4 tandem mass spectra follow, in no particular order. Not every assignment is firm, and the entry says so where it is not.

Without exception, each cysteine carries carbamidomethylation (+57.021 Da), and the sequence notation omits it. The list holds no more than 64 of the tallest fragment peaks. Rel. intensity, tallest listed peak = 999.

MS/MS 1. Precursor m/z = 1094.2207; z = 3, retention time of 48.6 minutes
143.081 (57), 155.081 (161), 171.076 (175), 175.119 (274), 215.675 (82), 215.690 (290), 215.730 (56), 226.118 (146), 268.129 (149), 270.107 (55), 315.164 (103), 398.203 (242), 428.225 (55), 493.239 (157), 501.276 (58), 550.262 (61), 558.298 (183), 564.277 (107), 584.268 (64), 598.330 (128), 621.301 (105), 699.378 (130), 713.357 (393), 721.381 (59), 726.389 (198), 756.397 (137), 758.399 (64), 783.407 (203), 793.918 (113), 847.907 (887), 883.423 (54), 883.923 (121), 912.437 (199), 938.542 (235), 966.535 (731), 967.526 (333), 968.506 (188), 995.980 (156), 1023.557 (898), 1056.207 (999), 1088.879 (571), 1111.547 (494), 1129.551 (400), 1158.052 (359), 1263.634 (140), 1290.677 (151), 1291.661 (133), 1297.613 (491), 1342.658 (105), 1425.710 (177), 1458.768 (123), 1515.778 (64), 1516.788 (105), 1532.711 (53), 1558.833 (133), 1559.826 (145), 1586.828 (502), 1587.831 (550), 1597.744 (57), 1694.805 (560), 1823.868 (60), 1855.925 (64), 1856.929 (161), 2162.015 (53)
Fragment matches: 175.119 (y1 +R), 501.276 (y5), 558.298 (y6 +G), 726.389 (y8 +PA), 783.407 (y9 +G), 1111.547 (y13), 1297.613 (y15 +GE), 1425.710 (y16 +K), 713.357 (y16++), 1597.744 (y18 +GD), 1694.805 (y19 +P), 847.907 (y19++), 883.423 (y20++ +A), 995.980 (y23++ +PAG), 1129.551 (y26++ +PP[Oxidation]G), 1158.052 (y27++ +G), 428.225 (b4), 598.330 (b6 +GL), 699.378 (b7 +T), 756.397 (b8 +G), 966.535 (b10 +PI), 1023.557 (b11 +G), 1290.677 (b14 +PP[Oxidation]G), 1458.768 (b16 +PA), 1515.778 (b17 +G), 758.399 (b17++), 1586.828 (b18 +A), 793.918 (b18++), 1855.925 (b21 +PGD), 721.381 (b16-NH3++), 938.542 (a10), 1558.833 (a18), 143.081 (int P[Oxidation]G-CO), 155.081 (int GP), 171.076 (int P[Oxidation]G), 226.118 (int GPA), 268.129 (int GPP[Oxidation]), 270.107 (int PGD), 315.164 (int KGE), 398.203 (int PGDK), 493.239 (int PP[Oxidation]GPAG), 584.268 (int PGDKGE), 1516.788 (b17 isotope), 1559.826 (a18 isotope), 1587.831 (b18 isotope)
Rank 1: DGVRGLTGPIGPP[Oxidation]GPAGAPGDKGESGPSGPAGPTGAR
Confidence: likely, 70%
Next best: nothing close

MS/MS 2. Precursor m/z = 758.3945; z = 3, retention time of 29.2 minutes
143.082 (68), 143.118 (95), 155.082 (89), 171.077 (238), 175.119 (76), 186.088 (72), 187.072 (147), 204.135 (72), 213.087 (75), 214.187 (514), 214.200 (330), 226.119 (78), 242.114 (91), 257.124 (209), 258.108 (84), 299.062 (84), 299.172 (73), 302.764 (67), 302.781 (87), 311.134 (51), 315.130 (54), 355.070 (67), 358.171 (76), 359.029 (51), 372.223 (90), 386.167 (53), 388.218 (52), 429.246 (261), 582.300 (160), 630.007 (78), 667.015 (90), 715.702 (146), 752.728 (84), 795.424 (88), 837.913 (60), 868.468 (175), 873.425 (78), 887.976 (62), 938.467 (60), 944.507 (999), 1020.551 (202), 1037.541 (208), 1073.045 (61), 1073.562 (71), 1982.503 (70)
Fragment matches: 204.135 (y2 +GK), 372.223 (y4 +PA), 429.246 (y5 +G), 1020.551 (y12), 795.424 (y18++), 887.976 (y20++ +GK), 944.507 (y21++ +P[Oxidation]), 1037.541 (y23++ +GE), 1073.045 (y24++ +A), 715.702 (y24+++), 257.124 (b4), 386.167 (b5 +E), 837.913 (b19++), 873.425 (b20++ +A), 358.171 (a5), 143.082 (int AA), 155.082 (int PG), 171.077 (int P[Oxidation]G), 187.072 (int GE), 226.119 (int GPA), 242.114 (int P[Oxidation]GA), 258.108 (int AGE), 299.172 (int P[Oxidation]GK)
Rank 1: GAAGEP[Oxidation]GKAGERGVPGPP[Oxidation]GAVGPAGK
Confidence: unlikely, 20%
Next best: GAAGEP[Oxidation]GKAGERGVP[Oxidation]GPPGAVGPAGK [unlikely, 15%]

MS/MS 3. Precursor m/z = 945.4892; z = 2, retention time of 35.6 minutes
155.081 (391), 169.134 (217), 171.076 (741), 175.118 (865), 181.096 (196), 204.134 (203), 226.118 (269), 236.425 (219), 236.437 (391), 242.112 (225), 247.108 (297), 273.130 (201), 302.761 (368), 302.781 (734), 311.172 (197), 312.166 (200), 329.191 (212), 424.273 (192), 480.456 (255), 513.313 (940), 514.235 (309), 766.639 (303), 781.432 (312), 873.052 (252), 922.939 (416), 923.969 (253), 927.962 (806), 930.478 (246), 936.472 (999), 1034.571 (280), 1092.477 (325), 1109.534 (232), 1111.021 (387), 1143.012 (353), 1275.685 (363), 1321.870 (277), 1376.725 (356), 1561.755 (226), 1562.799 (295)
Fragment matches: 175.118 (y1 +R), 329.191 (y3 +GP), 781.432 (y9), 1034.571 (y12 +GPV), 1275.685 (y15 +GPS), 1376.725 (y16 +T), 1562.799 (y18 +GE), 514.235 (b5), 1109.534 (b12), 1561.755 (b18), 312.166 (y3-NH3), 936.472 (precursor-H2O++), 226.118 (int GPA), 242.112 (int GPS), 311.172 (int GPVG)
Rank 1: GNRGETGPSGPVGPAGAVGPR
Confidence: probable, 90%
Next best: nothing close
Formula: C78H128N28O27 | Mass error: +7.1 ppm | Species: Homo sapiens | Specificity: one end was not made by the enzyme

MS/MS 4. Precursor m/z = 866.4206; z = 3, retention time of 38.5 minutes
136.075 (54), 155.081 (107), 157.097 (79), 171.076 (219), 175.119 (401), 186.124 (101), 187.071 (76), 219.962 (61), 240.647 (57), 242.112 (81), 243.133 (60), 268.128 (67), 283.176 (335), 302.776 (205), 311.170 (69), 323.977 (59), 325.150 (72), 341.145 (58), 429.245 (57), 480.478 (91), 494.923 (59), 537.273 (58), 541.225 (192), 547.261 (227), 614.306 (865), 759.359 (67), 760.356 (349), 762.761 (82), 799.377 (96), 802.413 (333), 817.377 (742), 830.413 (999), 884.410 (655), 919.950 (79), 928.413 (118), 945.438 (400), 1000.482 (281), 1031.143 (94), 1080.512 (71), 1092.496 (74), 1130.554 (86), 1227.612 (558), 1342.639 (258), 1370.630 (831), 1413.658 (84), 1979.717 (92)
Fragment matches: 175.119 (y1 +R), 760.356 (y8), 817.377 (y9 +G), 945.438 (y10 +Q), 537.273 (y11++ +K), 1130.554 (y12 +G), 1227.612 (y13 +P), 614.306 (y13++), 1413.658 (y15 +GE), 799.377 (y17++ +PS), 884.410 (y19++ +P[Oxidation]G), 187.071 (b2 +GE), 547.261 (b5 +RGF), 830.413 (b8 +P[Oxidation]GL), 1000.482 (b10 +P[Oxidation]G), 1370.630 (b14), 928.413 (y10-NH3), 1080.512 (b11-NH3), 802.413 (a8), 1342.639 (a14), 155.081 (int GP), 171.076 (int P[Oxidation]G), 186.124 (int GK), 242.112 (int GPS), 268.128 (int P[Oxidation]GP), 283.176 (int PGK), 341.145 (int GEPG), 541.225 (int P[Oxidation]GPSGE)
Rank 1: GERGFP[Oxidation]GLP[Oxidation]GPSGEPGKQGPSGASGER
Confidence: possible, 40%
Next best: nothing close

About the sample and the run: Organism: Homo sapiens. The proteins were cleaved with trypsin. Instrument used: Q Exactive.